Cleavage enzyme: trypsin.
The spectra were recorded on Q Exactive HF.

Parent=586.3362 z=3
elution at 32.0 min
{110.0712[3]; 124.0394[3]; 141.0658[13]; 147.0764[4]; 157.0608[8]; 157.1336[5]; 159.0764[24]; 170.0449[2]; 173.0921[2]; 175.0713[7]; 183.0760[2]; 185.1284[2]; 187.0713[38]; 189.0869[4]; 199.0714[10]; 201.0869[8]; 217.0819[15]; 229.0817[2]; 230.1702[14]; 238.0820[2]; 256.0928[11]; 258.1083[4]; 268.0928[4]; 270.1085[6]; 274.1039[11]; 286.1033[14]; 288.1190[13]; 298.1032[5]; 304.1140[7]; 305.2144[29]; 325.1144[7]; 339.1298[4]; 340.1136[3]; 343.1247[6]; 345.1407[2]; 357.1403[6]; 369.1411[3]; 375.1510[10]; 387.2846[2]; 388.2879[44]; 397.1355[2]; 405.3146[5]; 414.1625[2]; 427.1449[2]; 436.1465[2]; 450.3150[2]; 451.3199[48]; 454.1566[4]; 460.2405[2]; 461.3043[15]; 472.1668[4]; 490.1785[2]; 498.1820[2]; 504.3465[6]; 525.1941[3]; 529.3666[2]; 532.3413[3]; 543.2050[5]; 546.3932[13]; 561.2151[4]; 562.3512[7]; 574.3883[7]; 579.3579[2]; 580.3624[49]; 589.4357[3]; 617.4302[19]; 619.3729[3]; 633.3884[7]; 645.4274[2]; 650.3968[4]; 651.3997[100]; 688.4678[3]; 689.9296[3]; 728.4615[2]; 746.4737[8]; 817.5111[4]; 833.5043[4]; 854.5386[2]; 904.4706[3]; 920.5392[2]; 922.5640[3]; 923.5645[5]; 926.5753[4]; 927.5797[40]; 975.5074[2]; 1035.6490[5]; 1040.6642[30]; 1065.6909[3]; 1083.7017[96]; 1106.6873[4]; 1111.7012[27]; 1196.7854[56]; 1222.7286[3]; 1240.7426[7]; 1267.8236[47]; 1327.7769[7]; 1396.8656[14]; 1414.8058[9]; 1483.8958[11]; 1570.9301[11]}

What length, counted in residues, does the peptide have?
Peptide length = 11 residues.

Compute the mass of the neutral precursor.
1755.987 Da [(m/z − 1.00728) × 3].

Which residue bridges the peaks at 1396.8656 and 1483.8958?
Gap: 87.0302 | Match: serine (S) | Residue mass: 87.0320

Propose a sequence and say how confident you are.
GESSEALK[TMTpro]AEK[TMTpro], confident

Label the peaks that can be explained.
451.3199	y1
580.3624	y2
651.3997	y3
1083.7017	y4
1196.7854	y5
1267.8236	y6
1396.8656	y7
1483.8958	y8
1570.9301	y9
187.0713	b2
274.1039	b3
490.1785	b5
561.2151	b6
562.3512	y2-H2O
633.3884	y3-H2O
1065.6909	y4-H2O
689.9296	y7-H2O 2+
256.0928	b3-H2O
343.1247	b4-H2O
472.1668	b5-H2O
543.2050	b6-H2O
159.0764	a2
147.0764	internal SS-CO
157.0608	internal SS-H2O
157.1336	internal AL-CO
173.0921	internal EA-CO
175.0713	internal SS
183.0760	internal EA-H2O
185.1284	internal AL
189.0869	internal ES-CO
199.0714	internal ES-H2O
201.0869	internal EA
217.0819	internal ES
270.1085	internal SEA-H2O
286.1033	internal ESS-H2O
288.1190	internal SEA
304.1140	internal ESS
375.1510	internal SSEA
504.3465	internal K[TMTpro]A
546.3932	internal LK[TMTpro]
617.4302	internal ALK[TMTpro]
688.4678	internal ALK[TMTpro]A
746.4737	internal EALK[TMTpro]
305.2144	tag ion

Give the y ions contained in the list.
y1, y2, y3, y4, y5, y6, y7, y8 and y9.

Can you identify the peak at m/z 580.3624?
That peak, m/z 580.3624, is y2: the last 2 residues (EK), charge 1+.